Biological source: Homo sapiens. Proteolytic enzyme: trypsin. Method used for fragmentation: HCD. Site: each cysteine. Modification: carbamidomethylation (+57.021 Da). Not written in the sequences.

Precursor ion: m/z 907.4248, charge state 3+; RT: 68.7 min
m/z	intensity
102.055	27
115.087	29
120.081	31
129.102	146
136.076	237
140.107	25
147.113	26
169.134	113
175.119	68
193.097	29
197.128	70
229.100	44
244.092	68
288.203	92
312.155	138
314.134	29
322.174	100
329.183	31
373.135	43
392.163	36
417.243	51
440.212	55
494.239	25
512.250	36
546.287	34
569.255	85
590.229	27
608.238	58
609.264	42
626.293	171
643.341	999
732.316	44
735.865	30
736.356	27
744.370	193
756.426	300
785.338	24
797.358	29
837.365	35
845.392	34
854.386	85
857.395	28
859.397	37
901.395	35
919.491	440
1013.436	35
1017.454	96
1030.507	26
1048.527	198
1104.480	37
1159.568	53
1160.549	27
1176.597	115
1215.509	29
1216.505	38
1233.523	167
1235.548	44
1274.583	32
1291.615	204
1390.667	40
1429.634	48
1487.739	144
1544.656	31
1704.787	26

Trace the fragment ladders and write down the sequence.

The precursor, m/z 907.4248 with charge state 3+, has neutral mass 2719.253 Da.

Stepping through the y ions from the C-terminus, beginning from water plus a proton (19.018):
y1 175.119: +156.101 = R
y2 288.203: +113.084 = L/I
y3 417.243: +129.040 = E
y4 546.287: +129.044 = E
y5 643.341: +97.054 = P
y6 756.426: +113.085 = L/I
y7 919.491: +163.065 = Y
y8 1048.527: +129.036 = E
y9 1176.597: +128.070 = Q
y10 1291.615: +115.018 = D
y12 1487.739: +196.124 = a gap, perhaps P + V
What is left from the last y ion to MH+: 1232.52 = a gap, left open

The b series is read from the N-terminus and starts from a proton (1.007):
b? 512.250: +511.243 = a gap, left open
b? 626.293: +114.043 = N
b? 854.386: +228.093 = a gap, perhaps D + L/I, or E + V, or M + P, or N + N
b? 1017.454: +163.068 = Y
b? 1104.480: +87.026 = S
b? 1233.523: +129.043 = E
b? 1429.634: +196.111 = a gap, perhaps P + V
b? 1544.656: +115.022 = D

Partial sequence: [511.243 Da]N[228.093 Da]YSE[196.111 Da]DQEYLPEELR. Read L as L or I.

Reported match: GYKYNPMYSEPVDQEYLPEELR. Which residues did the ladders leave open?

- GYKY: calculated 511.243, observed 511.243
- PM: calculated 228.093, observed 228.093
- PV: calculated 196.121, observed 196.111
Its calculated mass is 2719.248 Da, and the precursor gives 2719.253.

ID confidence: 99%
Explained peaks: imm(E) at 102.055 | imm(Y) at 136.076 | internal PV-CO at 169.134 | y1 at 175.119 | a2 at 193.097 | internal PV at 197.128 | internal PM at 229.100 | internal DQ at 244.092 | y2 at 288.203 | internal PVD at 312.155 | internal SEP at 314.134 | y5²⁺ at 322.174 | internal DQE at 373.135 | internal PMY at 392.163 | y3 at 417.243 | internal PVDQ at 440.212 | b4-H2O at 494.239 | b4 at 512.250 | y4 at 546.287 | internal PVDQE at 569.255 | internal PMYSE at 608.238 | b5-NH3 at 609.264 | b5 at 626.293 | y5 at 643.341 | internal PVDQEY at 732.316 | y12-NH3²⁺ at 735.865 | y12²⁺ at 744.370 | y6 at 756.426 | b7-NH3 at 837.365 | b7 at 854.386 | b15²⁺ at 901.395 | y7 at 919.491 | b8 at 1017.454 | y8 at 1048.527 | b9 at 1104.480 | y9-NH3 at 1159.568 | y9 at 1176.597 | b10-H2O at 1215.509 | b10-NH3 at 1216.505 | b10 at 1233.523 | y10-NH3 at 1274.583 | y10 at 1291.615 | b12 at 1429.634 | y12 at 1487.739 | b13 at 1544.656